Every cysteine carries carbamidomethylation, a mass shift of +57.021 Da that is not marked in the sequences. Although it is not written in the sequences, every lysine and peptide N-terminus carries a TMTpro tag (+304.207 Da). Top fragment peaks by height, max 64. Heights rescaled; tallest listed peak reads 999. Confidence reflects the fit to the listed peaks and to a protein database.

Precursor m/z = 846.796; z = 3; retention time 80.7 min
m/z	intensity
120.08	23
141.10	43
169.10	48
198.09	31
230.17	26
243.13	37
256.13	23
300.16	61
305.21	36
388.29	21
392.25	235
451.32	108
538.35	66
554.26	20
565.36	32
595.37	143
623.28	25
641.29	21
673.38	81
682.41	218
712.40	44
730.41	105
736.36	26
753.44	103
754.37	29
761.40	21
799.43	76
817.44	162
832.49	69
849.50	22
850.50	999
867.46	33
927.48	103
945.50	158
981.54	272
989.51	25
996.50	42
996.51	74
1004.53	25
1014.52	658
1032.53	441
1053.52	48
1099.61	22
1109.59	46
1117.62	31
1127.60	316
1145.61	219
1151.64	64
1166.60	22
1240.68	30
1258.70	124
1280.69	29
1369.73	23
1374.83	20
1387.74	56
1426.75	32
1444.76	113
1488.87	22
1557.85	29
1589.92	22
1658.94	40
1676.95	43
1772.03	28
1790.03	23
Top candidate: SPPSGSQSLLEGIMPASGSK [almost certain]
Modifications: only the fixed ones | Monoisotopic mass: 2537.3656 Da | Bond coverage: 17 of 19 | From protein: Tankyrase 1 binding protein 1 (Tnks1bp1, D3ZF26) | Residues: 1422-1441 | Organism: Rattus norvegicus | Residues the ladder does not order: P2-S4
Interpreted peaks:
120.08	23	unknown
141.10	43	int(PA-CO)
169.10	48	int(PA)
198.09	31	unknown
230.17	26	unknown
243.13	37	int(LE)
256.13	23	int(PAS)
300.16	61	int(LEG)
305.21	36	whole tag
388.29	21	unknown
392.25	235	b1
451.32	108	y1
538.35	66	y2
554.26	20	int(PPSGSQ)
565.36	32	unknown
595.37	143	y3
623.28	25	unknown
641.29	21	unknown
673.38	81	b4
682.41	218	y4
712.40	44	b5-H2O
730.41	105	b5
736.36	26	unknown
753.44	103	y5
754.37	29	unknown
761.40	21	unknown
799.43	76	b6-H2O
817.44	162	b6
832.49	69	y6-H2O
849.50	22	unknown
850.50	999	y6
867.46	33	unknown
927.48	103	b7-H2O
945.50	158	b7
981.54	272	y7
989.51	25	unknown
996.50	42	unknown
996.51	74	unknown
1004.53	25	a8
1014.52	658	b8-H2O
1032.53	441	b8
1053.52	48	unknown
1099.61	22	unknown
1109.59	46	unknown
1117.62	31	a9
1127.60	316	b9-H2O
1145.61	219	b9
1151.64	64	y9
1166.60	22	unknown
1240.68	30	b10-H2O
1258.70	124	b10
1280.69	29	y10
1369.73	23	b11-H2O
1374.83	20	unknown
1387.74	56	b11
1426.75	32	b12-H2O
1444.76	113	b12
1488.87	22	unknown
1557.85	29	b13
1589.92	22	unknown
1658.94	40	unknown
1676.95	43	unknown
1772.03	28	unknown
1790.03	23	unknown

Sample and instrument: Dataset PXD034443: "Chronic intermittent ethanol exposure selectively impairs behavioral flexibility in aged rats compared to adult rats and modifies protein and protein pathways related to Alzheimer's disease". Sample source (organism): Rattus norvegicus. Recorded for this sample: material: hippocampus; time: aged (70 weeks old at start); tmt mix: ethanol gavage and water gavage rats; fraction: 10. Cleavage enzyme: trypsin. The mass spectrometer was Q Exactive HF.